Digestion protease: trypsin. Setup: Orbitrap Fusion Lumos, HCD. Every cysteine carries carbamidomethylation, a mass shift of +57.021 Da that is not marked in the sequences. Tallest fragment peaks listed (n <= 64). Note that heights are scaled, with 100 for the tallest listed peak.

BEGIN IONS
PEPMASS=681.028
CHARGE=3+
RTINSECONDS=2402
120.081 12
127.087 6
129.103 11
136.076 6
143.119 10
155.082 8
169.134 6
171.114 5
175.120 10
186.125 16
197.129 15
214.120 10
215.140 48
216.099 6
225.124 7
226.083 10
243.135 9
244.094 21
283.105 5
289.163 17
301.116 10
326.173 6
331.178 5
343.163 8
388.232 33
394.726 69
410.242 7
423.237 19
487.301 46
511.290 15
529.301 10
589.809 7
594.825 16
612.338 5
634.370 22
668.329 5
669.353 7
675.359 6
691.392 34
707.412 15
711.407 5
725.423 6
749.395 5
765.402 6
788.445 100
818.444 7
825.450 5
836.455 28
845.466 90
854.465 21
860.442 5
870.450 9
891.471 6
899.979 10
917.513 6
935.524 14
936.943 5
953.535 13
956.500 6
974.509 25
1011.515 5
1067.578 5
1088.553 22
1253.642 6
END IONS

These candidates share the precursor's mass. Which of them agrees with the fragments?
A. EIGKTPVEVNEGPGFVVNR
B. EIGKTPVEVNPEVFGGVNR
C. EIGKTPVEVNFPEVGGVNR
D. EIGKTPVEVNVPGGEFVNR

Choice A, EIGKTPVEVNEGPGFVVNR.

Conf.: 0.99
Assigned peaks: y1 (175.12), y2 (289.16), y3 (388.23), y4 (487.30), y5 (634.37), y6 (691.39), y7 (788.45), y7²⁺ (394.73), y8 (845.47), y8²⁺ (423.24), y9 (974.51), y10 (1088.55), y17²⁺ (899.98), b2 (243.14), b5 (529.30), b7 (725.42), b8 (854.47), b9 (953.54), b10 (1067.58), b12 (1253.64), y17-NH3²⁺ (891.47), b2-H2O (225.12), b4-H2O (410.24), b5-H2O (511.29), b7-H2O (707.41), b8-H2O (836.46), b9-H2O (935.52), b11-H2O²⁺ (589.81), a2 (215.14), prec-NH3³⁺ (675.36), int(GP-CO) (127.09), int(IG-CO) (143.12), int(GP) (155.08), int(PV-CO) (169.13), int(IG) (171.11), int(GK) (186.13), int(PV) (197.13), int(VN) (214.12), int(NE-CO) (216.10), int(NE-H2O) (226.08), int(NE) (244.09), int(NEG-H2O) (283.11), int(NEG) (301.12), int(PVE) (326.17), int(EVN) (343.16), int(PVEVNE) (668.33), immonium F (120.08)